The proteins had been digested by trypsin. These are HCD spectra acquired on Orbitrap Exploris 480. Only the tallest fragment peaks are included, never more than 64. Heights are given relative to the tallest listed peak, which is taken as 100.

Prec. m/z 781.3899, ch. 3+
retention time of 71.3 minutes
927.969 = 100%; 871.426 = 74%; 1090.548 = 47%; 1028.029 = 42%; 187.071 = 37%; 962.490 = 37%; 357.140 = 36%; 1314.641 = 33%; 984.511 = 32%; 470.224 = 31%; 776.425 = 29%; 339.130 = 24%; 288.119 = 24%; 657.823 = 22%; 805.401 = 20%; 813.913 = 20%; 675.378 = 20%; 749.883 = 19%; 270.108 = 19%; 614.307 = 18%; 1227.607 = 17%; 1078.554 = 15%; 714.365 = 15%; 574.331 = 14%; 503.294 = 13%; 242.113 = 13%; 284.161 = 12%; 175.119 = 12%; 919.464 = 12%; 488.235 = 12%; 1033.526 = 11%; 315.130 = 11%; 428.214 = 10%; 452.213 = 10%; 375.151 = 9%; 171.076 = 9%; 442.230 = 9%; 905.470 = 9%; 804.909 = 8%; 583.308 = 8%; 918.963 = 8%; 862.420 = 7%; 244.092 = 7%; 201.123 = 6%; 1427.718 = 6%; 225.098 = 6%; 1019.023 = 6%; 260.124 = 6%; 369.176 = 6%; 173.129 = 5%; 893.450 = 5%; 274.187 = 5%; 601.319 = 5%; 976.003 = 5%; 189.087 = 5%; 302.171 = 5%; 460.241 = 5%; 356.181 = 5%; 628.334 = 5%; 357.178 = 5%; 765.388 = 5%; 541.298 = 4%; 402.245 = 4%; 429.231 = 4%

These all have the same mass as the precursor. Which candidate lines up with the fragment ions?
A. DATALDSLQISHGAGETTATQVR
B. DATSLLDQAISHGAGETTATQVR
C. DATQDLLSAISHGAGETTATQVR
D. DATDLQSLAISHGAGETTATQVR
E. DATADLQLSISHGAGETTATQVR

Choice B, DATSLLDQAISHGAGETTATQVR. In terms of matched b and y ions, the counts are 21 for A, 29 for B, 22 for C, 22 for D and 21 for E.

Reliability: 99%
Ion assignments:
internal-TS-H2O: 171.076
internal-SL-CO: 173.129
y1: 175.119
b2: 187.071
internal-TS: 189.087
internal-SL: 201.123
internal-SH: 225.098
internal-DQ: 244.092
a3: 260.124
b3-H2O: 270.108
y2: 274.187
internal-TSL-H2O: 284.161
b3: 288.119
internal-TSL: 302.171
internal-DQA: 315.130
b4-H2O: 357.140
internal-LDQ: 357.178
b4: 375.151
y3: 402.245
internal-LDQA: 428.214
internal-SLLD: 429.231
a5: 460.241
b5-H2O: 470.224
b5: 488.235
y4: 503.294
y5: 574.331
b6-H2O: 583.308
b6: 601.319
y12^2: 614.307
y13^2: 657.823
y6: 675.378
y14^2: 714.365
y15^2: 749.883
y7: 776.425
y16-H2O^2: 804.909
y16-NH3^2: 805.401
y16^2: 813.913
y17-H2O^2: 862.420
y17^2: 871.426
y8: 905.470
y18-H2O^2: 918.963
y18-NH3^2: 919.464
y18^2: 927.969
y9: 962.490
y19-NH3^2: 976.003
y19^2: 984.511
y20-H2O^2: 1019.023
y20^2: 1028.029
y10: 1033.526
y21^2: 1078.554
y11: 1090.548
y12: 1227.607
y13: 1314.641
y14: 1427.718